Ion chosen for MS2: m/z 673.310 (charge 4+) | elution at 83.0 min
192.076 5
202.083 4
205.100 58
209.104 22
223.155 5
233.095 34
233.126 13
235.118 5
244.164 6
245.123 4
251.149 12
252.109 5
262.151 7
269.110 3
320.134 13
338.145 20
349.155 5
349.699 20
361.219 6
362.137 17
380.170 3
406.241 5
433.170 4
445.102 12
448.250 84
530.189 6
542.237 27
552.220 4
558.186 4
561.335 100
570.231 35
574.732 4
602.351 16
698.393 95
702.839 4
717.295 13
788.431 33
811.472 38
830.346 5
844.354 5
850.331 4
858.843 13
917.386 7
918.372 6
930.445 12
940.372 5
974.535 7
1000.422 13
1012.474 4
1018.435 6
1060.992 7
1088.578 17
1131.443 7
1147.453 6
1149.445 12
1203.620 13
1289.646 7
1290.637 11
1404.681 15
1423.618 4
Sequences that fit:
  TMEAHPYSTMHNSN(+0.98)NYLHLSVSR (75%)
  TMEAHPYSTMHN(+0.98)SNNYLHLSVSR (15%)
  TMEAHPYSTMHNSNN(+0.98)YLHLSVSR (5%)
Localization is not certain.
Annotation, assuming the first: 202.083 (NS internal), 205.100 (a(2)), 209.104 (AH internal), 223.155 (LH-CO internal), 233.095 (b(2)), 235.118 (HP internal), 245.123 (y(2)-NH3), 251.149 (LH internal), 252.109 (HN internal), 262.151 (y(2)), 320.134 (EAH-H2O internal), 338.145 (EAH internal), 349.699 (y(6)²⁺), 361.219 (y(3)), 362.137 (b(3)), 406.241 (y(7)²⁺), 433.170 (b(4)), 448.250 (y(4)), 542.237 (a(5)), 552.220 (b(5)-H2O), 561.335 (y(5)), 570.231 (b(5)), 698.393 (y(6)), 702.839 (y(12)²⁺), 717.295 (PYSTMH internal), 811.472 (y(7)), 830.346 (b(7)), 850.331 (b(15)-NH3²⁺), 858.843 (b(15)²⁺), 917.386 (b(8)), 940.372 (b(16)²⁺), 974.535 (y(8)), 1000.422 (b(9)-H2O), 1012.474 (y(17)²⁺), 1018.435 (b(9)), 1060.992 (y(18)²⁺), 1088.578 (y(9)), 1131.443 (b(10)-H2O), 1203.620 (y(10)), 1290.637 (y(11)), 1404.681 (y(12))

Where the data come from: The protein sample was treated with trypsin for digestion. MS/MS acquired on Q Exactive Plus.